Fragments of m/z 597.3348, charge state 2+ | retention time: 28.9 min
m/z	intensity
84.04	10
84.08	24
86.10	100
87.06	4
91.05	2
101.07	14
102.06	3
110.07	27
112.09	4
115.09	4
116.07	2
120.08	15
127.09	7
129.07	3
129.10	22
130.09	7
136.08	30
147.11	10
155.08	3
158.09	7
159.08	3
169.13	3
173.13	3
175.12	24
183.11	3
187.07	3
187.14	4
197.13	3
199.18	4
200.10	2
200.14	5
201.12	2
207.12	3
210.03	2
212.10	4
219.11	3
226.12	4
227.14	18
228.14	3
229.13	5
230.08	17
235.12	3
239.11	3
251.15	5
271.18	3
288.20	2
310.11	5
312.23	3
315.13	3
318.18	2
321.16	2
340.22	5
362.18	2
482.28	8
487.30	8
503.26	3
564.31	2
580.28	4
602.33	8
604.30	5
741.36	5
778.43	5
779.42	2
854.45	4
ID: [+42.0106]-ALILHTGQGNK
Confidence in the match: 99%
Runners-up: n/a
Mods: acetylation on the N-terminus
Calculated monoisotopic mass: 1192.6564 Da
Precursor mass error: -1.2 ppm
Intensity explained: 52%
Bond coverage: 7 of 10
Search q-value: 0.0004
Measured neutral mass: 1192.655 Da
Residues whose order the peaks leave open: A1-L2, G7-Q8, G9-N10
Matched peaks:
86.10,immonium L/I
110.07,immonium H
84.08,immonium K-NH3
129.10,y1-H2O
227.14,b2
101.07,immonium Q
84.04,immonium Q-NH3
147.11,y1
130.09,y1-NH3
604.30,y6
340.22,b3
741.36,y7
87.06,immonium N
854.45,y8
312.23,a3
503.26,y5
318.18,y3
362.18,y7-H2O(2+)

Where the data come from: The protease used was trypsin. Note that fragmentation was by HCD.